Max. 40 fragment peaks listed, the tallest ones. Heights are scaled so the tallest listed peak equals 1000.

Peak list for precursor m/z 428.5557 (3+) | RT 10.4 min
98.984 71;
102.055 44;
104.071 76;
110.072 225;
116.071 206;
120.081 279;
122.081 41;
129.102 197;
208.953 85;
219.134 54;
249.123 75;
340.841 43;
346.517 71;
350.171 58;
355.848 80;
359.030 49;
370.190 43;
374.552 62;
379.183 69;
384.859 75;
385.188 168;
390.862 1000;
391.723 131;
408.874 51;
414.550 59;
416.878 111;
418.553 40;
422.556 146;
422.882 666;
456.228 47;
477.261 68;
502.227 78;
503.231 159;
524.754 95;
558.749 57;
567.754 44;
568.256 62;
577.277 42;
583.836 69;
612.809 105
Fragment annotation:
y2: 219.13
y6(2+): 391.72
b4: 502.23
b7-NH3(2+): 456.23
b8-NH3(2+): 524.75
prec-H2O(3+): 422.56
prec-NH3(3+): 422.88
imm E: 102.06
imm H: 110.07
Likeliest peptide: RESERRNHSL, 0.60; alternatively other, 0.40
Observed mass: 1282.645 Da

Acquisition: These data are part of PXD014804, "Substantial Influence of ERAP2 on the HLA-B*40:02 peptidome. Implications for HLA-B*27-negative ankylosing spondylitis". Species: Homo sapiens. No protease was used to prepare these peptides. MS2 spectra: HCD, acquired on Q Exactive.